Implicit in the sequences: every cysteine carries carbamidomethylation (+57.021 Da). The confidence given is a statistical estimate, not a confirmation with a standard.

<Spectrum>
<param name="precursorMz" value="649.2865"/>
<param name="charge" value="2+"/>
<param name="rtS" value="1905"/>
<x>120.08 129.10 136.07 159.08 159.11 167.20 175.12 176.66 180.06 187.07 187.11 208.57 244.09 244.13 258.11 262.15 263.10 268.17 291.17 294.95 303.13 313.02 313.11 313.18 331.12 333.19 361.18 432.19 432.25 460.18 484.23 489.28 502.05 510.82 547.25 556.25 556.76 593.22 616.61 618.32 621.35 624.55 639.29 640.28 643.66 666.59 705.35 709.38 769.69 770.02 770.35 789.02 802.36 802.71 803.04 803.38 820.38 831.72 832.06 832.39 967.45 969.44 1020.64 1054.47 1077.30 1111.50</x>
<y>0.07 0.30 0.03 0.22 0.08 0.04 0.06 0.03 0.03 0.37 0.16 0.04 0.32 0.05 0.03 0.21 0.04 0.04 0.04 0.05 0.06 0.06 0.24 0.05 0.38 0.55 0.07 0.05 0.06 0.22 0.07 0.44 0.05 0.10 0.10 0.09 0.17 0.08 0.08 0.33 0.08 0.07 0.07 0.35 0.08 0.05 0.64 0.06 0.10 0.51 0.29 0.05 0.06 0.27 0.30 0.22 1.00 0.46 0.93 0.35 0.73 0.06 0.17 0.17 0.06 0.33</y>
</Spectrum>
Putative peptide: N[+0.9840]AGSFDSEGVASR (99%)
Chemical formula: C52H80N16O23
Theoretical neutral mass: 1296.5582 Da
Share of listed intensity explained: 56%
Bonds covered: 11 of 12
Protein: Protein cordon-bleu (COBL, O75128)
Order not shown by the fragments: N1-A2
Identified fragments:
y1: 175.12
y2: 262.15
y3: 333.19
y4: 432.25
y5: 489.28
y6: 618.32
y7: 705.35
y8: 820.38
y9: 967.45
y9^2: 484.23
y10: 1054.47
y11: 1111.50
y11^2: 556.25
b2: 187.07
b3: 244.09
b4: 331.12
b6: 593.22
y8-H2O: 802.36
y11-H2O^2: 547.25
b4-H2O: 313.11
b5-H2O: 460.18
a2: 159.08
a4: 303.13
prec-H2O^2: 640.28
FD internal: 263.10
imm(F): 120.08

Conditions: The sample under study is from Homo sapiens. Which fragmentation method? HCD.